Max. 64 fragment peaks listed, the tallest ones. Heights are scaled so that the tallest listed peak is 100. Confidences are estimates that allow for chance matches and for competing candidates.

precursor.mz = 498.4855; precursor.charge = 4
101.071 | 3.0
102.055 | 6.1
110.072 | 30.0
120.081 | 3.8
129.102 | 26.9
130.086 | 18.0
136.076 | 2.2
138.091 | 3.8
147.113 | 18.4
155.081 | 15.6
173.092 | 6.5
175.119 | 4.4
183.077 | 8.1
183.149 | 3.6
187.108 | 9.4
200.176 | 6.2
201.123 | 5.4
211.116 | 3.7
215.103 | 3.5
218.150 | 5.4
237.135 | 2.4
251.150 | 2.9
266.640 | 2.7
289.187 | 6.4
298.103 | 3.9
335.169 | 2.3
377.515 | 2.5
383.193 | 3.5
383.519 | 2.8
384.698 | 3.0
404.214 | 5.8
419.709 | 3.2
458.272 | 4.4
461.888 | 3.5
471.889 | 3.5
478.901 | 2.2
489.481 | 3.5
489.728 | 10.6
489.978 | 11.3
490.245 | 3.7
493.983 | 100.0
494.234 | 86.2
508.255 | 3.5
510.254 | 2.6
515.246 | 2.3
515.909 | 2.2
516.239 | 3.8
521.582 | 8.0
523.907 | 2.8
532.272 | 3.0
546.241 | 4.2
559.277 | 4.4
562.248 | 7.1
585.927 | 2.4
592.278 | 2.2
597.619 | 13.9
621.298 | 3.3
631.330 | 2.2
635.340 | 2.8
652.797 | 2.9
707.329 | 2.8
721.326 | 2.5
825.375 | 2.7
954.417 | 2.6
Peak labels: 147.113 is y1 +K, 218.150 is y2 +A, 289.187 is y3 +A, 404.214 is y4 +D, 532.272 is y5 +Q, 266.640 is y5++, 335.169 is y6++ +H, 510.254 is y9++ +HVN, 383.519 is y10+++ +E, 521.582 is y13+++ +ERE, 559.277 is y14+++ +I, 419.709 is y14++++, 597.619 is y15+++ +D, 621.298 is y16+++ +A, 129.102 is y1-H2O, 130.086 is y1-NH3, 201.123 is y2-NH3, 515.246 is y5-NH3, 183.077 is b2-H2O, 298.103 is b3-H2O, 825.375 is b7-H2O, 954.417 is b8-H2O, 546.241 is b9-H2O++, 652.797 is b11-H2O++, 721.326 is b12-H2O++, 102.055 is a1, 173.092 is a2, 493.983 is precursor-H2O++++, 494.234 is precursor-NH3++++, 237.135 is int HV, 101.071 is imm Q, 110.072 is imm H
Best candidate: EADIEREEHVNHQDAAK [99%]
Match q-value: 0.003
Protein: PTS system sucrose-specific EIIBC component (sacP, P05306)
Location: 80-96
Taxon: Bacillus subtilis
Order taken from the database: E5-E7, H9-N11

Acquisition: The origin of the sample is Bacillus subtilis subsp. subtilis str. 168. Sample conditions: strain: 168; material: cell debris (insoluble fraction); treatment: in-cell crosslinking with DSSO; fraction: SCX 15-16. Digestion of the proteins employed trypsin. The spectra were recorded on Q Exactive HF.